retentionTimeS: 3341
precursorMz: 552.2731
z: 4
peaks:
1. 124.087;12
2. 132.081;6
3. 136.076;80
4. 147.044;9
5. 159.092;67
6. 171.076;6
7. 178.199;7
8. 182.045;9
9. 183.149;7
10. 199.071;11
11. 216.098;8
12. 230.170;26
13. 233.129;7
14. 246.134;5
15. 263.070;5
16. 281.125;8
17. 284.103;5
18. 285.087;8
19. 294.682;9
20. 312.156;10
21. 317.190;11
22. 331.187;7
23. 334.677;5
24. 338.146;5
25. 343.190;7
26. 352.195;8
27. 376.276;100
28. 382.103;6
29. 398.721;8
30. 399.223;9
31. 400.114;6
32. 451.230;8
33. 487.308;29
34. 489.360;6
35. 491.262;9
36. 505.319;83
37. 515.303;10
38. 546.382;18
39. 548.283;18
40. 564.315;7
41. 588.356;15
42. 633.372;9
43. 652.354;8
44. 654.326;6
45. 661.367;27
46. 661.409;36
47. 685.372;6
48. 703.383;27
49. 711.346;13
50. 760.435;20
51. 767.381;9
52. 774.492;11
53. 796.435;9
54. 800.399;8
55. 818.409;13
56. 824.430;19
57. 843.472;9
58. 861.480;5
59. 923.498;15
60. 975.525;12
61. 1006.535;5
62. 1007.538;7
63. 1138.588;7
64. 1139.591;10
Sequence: YPIEHGIITNWDDM[Oxidation]EK[TMT6plex] [highly likely]
PTMs: oxidation on M14 and a TMT 6/10/11-plex tag on K16; Elemental formula: C96[13C]4H149N22[15N]O31S; Theoretical neutral mass: 2205.0615 Da; Mass error: +0.8 ppm; Bond coverage: 6 of 15; Neutral mass: 2205.063 Da
Peak labels:
| m/z | ion |
|---|---|
| 136.076 | imm. Y |
| 159.092 | imm. W |
| 216.098 | internal TN |
| 230.170 | intact tag |
| 233.129 | a2+ |
| 263.070 | internal DM[Oxidation] |
| 376.276 | y1+ |
| 487.308 | y2-H2O+ |
| 505.319 | y2+ |
| 588.356 | y3-CH4SO+ |
| 652.354 | y3+ |
| 654.326 | b11-NH3++ |
| 703.383 | y4-CH4SO+ |
| 711.346 | b12-H2O++ |
| 767.381 | y4+ |
| 818.409 | y5-CH4SO+ |
| 923.498 | b8+ |
| 1006.535 | b9-H2O+ |
| 1007.538 | b9-H2O+ iso1 |
| 1138.588 | b10+ |

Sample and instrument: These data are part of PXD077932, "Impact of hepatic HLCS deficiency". Sample origin: Mus musculus. Peptides were produced with trypsin as the protease. Instrument: Orbitrap Fusion Lumos, HCD.